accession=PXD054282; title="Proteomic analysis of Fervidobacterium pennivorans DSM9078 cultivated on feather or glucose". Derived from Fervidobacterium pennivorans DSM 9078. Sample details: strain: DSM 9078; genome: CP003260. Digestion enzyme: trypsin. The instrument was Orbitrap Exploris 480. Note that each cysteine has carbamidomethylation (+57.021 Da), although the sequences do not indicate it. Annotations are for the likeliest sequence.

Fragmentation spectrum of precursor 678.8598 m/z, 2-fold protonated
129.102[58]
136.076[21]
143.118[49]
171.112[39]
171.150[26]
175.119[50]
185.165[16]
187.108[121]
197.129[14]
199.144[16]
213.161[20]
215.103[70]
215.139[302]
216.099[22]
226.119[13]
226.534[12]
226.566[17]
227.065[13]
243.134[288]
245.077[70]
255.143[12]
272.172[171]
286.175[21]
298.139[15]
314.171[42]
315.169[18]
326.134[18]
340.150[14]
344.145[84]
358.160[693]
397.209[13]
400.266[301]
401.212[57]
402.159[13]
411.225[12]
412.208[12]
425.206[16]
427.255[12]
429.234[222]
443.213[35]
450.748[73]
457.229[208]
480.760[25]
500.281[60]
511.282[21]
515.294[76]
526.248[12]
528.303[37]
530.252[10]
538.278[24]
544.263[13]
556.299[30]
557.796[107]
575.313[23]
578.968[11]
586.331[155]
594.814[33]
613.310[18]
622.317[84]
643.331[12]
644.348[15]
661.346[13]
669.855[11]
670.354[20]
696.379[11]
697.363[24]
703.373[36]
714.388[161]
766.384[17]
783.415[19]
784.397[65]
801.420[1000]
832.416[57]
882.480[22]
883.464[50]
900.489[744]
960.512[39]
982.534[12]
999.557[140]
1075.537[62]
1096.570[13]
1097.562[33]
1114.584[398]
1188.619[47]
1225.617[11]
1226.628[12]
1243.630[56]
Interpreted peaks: 171.150 internal VV-CO, 175.119 y1, 187.108 internal VS, 199.144 internal VV, 215.103 internal DV, 215.139 a2, 216.099 internal SQ, 227.065 internal ED-H2O, 243.134 b2, 245.077 internal ED, 255.143 y2-NH3, 272.172 y2, 286.175 internal VVS, 314.171 internal DVV, 326.134 internal EDV-H2O, 340.150 b3-H2O, 344.145 internal EDV, 358.160 b3, 400.266 y3, 401.212 y7++, 402.159 internal SQAD, 429.234 a4, 443.213 internal EDVV, 450.748 y8++, 457.229 b4, 500.281 y9++, 515.294 y4, 528.303 a5, 556.299 b5, 557.796 y10++, 586.331 y5, 613.310 y11-H2O++, 622.317 y11++, 643.331 b6, 669.855 prec-H2O++, 696.379 y6-H2O, 697.363 y6-NH3, 714.388 y6, 783.415 y7-H2O, 784.397 y7-NH3, 801.420 y7, 882.480 y8-H2O, 883.464 y8-NH3, 900.489 y8, 982.534 y9-NH3, 999.557 y9, 1096.570 y10-H2O, 1097.562 y10-NH3, 1114.584 y10, 1225.617 y11-H2O, 1226.628 y11-H2O isotope, 1243.630 y11
First choice: LEDVVSQADKPR
Posterior probability: 99%
Elemental formula: C57H97N17O21
Error: +0.4 ppm
Share of listed intensity explained: 88%
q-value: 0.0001
Protein match: Large ribosomal subunit protein bL35 (rpmI, H9UA50)
Organism: Fervidobacterium pennivorans
Residues the ladder does not order: none